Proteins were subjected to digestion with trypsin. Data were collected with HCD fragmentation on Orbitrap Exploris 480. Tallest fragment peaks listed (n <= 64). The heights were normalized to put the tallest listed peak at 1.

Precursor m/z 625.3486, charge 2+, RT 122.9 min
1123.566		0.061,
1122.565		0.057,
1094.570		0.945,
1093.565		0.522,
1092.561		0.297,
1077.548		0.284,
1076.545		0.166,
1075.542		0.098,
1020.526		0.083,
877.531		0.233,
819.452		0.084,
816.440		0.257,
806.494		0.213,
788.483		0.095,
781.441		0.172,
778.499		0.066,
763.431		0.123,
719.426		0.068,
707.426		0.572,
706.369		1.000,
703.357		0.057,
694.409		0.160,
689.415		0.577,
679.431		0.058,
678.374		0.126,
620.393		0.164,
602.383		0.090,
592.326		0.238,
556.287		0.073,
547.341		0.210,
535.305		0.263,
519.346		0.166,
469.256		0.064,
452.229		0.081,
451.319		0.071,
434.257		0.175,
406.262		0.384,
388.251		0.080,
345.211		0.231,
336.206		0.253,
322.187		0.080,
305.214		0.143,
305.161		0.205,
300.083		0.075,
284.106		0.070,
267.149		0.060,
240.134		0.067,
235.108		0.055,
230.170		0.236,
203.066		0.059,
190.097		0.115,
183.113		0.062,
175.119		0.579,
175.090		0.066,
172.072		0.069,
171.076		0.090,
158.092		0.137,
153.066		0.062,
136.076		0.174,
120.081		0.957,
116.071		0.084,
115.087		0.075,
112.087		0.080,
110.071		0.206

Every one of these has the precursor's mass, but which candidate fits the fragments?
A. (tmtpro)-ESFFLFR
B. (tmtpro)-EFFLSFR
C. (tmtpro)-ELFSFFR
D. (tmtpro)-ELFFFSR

Option C. b and y ions matched: 4 for A, 4 for B, 10 for C and 7 for D.

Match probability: 0.99
Fragment assignments:
- 175.119: y1
- 322.187: y2
- 469.256: y3
- 556.287: y4
- 703.357: y5
- 816.440: y6
- 434.257: b1
- 547.341: b2
- 694.409: b3
- 781.441: b4
- 158.092: y1-NH3
- 305.161: y2-NH3
- 452.229: y3-NH3
- 763.431: b4-H2O
- 406.262: a1
- 519.346: a2
- 112.087: imm R-NH3
- 120.081: imm F
- 305.214: whole tag